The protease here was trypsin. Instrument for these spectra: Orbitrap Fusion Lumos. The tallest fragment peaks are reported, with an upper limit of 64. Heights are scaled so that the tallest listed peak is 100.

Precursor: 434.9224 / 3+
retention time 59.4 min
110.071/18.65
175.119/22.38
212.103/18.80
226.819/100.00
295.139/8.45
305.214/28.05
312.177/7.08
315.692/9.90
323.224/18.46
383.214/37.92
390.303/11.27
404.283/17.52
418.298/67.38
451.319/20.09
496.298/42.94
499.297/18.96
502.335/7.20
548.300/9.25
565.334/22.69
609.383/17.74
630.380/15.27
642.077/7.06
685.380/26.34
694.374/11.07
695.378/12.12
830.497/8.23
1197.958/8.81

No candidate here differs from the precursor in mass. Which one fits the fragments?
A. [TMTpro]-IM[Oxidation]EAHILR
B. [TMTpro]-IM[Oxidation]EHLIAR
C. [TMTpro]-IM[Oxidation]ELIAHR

[TMTpro]-IM[Oxidation]ELIAHR, labeled C.

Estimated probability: 99%
Labelled peaks:
175.119  y1
312.177  y2
383.214  y3
496.298  y4
609.383  y5
418.298  b1
565.334  b2
694.374  b3
630.380  b3-64
390.303  a1
110.071  immonium H
305.214  intact tag